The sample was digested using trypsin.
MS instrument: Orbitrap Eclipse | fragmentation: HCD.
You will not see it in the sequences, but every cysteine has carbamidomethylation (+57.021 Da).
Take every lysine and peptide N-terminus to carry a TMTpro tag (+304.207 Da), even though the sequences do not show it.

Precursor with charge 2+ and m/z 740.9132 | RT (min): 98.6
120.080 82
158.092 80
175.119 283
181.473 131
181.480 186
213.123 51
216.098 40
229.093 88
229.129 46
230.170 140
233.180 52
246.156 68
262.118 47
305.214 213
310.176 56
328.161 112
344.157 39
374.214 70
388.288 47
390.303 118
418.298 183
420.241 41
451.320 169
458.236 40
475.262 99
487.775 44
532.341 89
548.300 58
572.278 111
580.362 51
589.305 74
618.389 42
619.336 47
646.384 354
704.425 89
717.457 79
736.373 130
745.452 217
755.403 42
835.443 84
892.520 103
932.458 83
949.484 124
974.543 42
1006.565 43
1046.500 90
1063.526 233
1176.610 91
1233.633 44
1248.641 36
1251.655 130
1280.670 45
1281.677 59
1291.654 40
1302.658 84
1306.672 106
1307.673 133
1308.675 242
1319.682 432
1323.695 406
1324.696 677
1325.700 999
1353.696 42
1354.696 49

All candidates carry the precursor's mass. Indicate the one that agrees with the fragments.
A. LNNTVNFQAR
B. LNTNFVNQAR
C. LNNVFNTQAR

C
Matches among the b and y ions: 9 for A, 7 for B and 15 for C.

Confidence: firm, 99%
Fragment annotation:
120.080 → imm F
158.092 → y1-NH3
175.119 → y1
229.129 → y2-NH3
246.156 → y2
305.214 → tag ion
328.161 → internal NNV
344.157 → internal NTQ
374.214 → y3
390.303 → a1
418.298 → b1
458.236 → y4-NH3
475.262 → y4
532.341 → b2
572.278 → y5-NH3
589.305 → y5
618.389 → a3
646.384 → b3
717.457 → a4
736.373 → y6
745.452 → b4
835.443 → y7
892.520 → b5
932.458 → y8-NH3
949.484 → y8
1006.565 → b6
1046.500 → y9-NH3
1063.526 → y9